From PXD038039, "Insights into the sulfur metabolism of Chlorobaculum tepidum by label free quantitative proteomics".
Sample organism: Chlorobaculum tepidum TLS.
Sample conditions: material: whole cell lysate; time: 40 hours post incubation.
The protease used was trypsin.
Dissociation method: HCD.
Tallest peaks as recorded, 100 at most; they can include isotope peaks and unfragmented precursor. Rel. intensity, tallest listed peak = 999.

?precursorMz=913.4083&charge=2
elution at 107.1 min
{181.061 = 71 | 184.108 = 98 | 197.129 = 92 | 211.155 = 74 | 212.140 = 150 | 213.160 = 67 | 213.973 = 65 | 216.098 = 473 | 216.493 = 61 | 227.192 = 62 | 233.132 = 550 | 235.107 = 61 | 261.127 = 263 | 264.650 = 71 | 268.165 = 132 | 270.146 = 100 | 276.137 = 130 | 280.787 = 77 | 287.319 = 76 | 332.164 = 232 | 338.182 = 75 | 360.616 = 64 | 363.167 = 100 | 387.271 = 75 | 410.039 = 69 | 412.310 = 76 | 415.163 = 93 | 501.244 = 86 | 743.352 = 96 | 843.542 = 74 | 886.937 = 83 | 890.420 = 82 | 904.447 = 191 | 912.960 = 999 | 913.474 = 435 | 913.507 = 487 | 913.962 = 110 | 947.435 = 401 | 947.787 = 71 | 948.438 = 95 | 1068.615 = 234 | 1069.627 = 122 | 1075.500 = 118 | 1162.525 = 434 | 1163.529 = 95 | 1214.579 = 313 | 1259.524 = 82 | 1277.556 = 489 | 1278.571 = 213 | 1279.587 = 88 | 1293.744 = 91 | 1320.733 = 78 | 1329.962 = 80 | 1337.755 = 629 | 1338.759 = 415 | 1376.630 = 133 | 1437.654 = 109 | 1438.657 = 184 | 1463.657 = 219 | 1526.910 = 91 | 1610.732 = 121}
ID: TNFSVDSQGFQNYYR
Probability correct: 99%
Close rivals: none close
Modified residues: none | Molecular formula: C81H112N22O27 | Precursor mass error: -2.6 ppm | Bonds covered: 11 of 14 | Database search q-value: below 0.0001 | From protein: Type I restriction enzyme endonuclease subunit (hsdR, Q8KBB1) | Organism: Chlorobaculum tepidum | Precursor neutral mass: 1824.802 Da | Order not shown by the fragments: T1-N2, Q11-N12, Y14-R15
Marked peaks:
b2	216.098
y2	338.182
b3	363.167
y3	501.244
y5	743.352
y6	890.420
y7	947.435
y7 isotope	948.438
y8	1075.500
y9	1162.525
y9 isotope	1163.529
y10-H2O	1259.524
y10	1277.556
y11	1376.630
y12	1463.657
y13	1610.732